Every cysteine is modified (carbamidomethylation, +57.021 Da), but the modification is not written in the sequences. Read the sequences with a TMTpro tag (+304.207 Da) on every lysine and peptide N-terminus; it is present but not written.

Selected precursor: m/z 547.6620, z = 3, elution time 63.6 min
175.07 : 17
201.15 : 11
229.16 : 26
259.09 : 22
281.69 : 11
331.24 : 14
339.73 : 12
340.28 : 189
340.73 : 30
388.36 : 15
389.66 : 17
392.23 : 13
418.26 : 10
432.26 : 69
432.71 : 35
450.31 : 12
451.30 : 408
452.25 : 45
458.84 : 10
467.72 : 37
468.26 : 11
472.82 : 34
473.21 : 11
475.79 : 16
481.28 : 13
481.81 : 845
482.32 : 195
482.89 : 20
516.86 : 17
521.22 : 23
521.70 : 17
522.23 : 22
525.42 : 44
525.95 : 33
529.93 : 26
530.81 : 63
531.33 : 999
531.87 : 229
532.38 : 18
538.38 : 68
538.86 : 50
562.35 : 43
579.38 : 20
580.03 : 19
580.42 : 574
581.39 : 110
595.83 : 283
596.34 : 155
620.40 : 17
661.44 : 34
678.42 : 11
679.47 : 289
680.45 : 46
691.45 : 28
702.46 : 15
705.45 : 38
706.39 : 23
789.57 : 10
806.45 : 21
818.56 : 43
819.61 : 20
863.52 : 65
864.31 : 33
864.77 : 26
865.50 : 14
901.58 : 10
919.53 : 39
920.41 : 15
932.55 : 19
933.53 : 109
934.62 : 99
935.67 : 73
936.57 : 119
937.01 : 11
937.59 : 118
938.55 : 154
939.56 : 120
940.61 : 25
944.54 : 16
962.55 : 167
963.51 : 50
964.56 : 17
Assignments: 451.30 (y1 +K), 580.42 (y2 +E), 679.47 (y3 +V), 340.28 (y3^2), 691.45 (b4), 806.45 (b5 +D), 863.52 (b6 +G), 432.26 (b6^2), 962.55 (b7 +V), 481.81 (b7^2), 531.33 (b8^2 +V), 595.83 (b9^2 +E), 562.35 (y2-H2O), 661.44 (y3-H2O), 818.56 (y5-NH3), 933.53 (y6-NH3), 472.82 (b7-H2O^2), 452.25 (y1 isotope), 581.39 (y2 isotope), 680.45 (y3 isotope), 819.61 (y5-NH3 isotope), 963.51 (b7 isotope)
Ranked matches: {"TTIADGVVEK": "near certain"}
Mods: only the fixed ones | Explained intensity: 65% | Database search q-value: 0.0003 | Observed mass: 1639.964 Da

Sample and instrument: Species: Streptomyces formicae. Experimental condition: material: whole-cell biomass; medium: SFM agar; time: 5 days growth. Protease for the digest: trypsin. Fragment spectra were generated by CID and measured on Orbitrap Eclipse. Low-resolution MS/MS; allow 0.5 m/z on fragment masses.